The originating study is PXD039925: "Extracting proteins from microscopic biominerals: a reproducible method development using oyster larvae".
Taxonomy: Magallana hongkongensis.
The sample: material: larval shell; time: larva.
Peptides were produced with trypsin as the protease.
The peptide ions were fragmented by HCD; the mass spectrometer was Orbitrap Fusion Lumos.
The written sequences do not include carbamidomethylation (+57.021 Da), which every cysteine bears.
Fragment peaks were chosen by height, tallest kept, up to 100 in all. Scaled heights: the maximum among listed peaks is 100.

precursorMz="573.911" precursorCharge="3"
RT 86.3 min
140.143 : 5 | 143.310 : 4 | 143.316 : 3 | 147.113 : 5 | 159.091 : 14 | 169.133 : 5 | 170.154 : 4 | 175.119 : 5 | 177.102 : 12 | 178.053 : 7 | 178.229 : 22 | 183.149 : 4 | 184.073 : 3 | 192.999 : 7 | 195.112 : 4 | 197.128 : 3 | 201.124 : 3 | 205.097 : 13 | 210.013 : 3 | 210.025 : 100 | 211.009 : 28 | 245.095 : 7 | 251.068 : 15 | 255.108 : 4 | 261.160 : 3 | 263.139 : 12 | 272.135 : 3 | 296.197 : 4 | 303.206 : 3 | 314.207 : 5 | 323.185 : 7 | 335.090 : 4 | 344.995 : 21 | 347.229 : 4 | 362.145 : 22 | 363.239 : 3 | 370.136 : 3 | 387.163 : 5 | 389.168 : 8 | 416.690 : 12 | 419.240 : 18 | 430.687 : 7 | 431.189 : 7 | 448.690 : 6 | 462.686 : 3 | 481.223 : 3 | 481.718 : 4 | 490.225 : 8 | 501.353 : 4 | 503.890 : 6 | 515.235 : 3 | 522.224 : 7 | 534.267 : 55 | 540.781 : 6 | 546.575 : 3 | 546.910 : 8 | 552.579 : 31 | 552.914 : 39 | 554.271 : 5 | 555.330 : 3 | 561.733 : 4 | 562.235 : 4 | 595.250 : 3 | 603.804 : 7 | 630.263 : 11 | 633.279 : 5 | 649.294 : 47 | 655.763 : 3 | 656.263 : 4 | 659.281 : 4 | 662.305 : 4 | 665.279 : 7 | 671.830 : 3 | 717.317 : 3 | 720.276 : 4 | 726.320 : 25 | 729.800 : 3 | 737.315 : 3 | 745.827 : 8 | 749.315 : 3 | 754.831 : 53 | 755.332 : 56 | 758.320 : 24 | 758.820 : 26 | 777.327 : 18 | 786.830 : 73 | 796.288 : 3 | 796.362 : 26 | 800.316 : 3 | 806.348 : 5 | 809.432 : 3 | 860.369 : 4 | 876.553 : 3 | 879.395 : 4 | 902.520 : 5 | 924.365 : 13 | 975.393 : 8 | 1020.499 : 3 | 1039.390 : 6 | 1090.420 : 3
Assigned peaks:
mz,ion
159.091,imm(W)
177.102,a2
205.097,b2
263.139,y2
387.163,int(RDD)
389.168,b6²⁺
419.240,y3
462.686,b7²⁺
515.235,int(GWRD)
534.267,y4
552.579,prec-CH4SO³⁺
552.914,prec-CH4SO³⁺ iso1
633.279,y10-CH4SO²⁺
649.294,y5
662.305,b5
665.279,y10²⁺
726.320,y11-CH4SO²⁺
749.315,y11-H2O²⁺
754.831,y12-CH4SO²⁺
755.332,y12-CH4SO²⁺ iso1
758.320,y11²⁺
758.820,y11²⁺ iso1
777.327,b6
786.830,y12²⁺
796.362,y6
860.369,prec²⁺
879.395,y7-CH4SO
924.365,b7
Ranked matches:
- FGWRDDM[+15.9949]FDDRPF	0.99
Monoisotopic mass: 1718.7147 Da
Peptide ends: one end was not made by the enzyme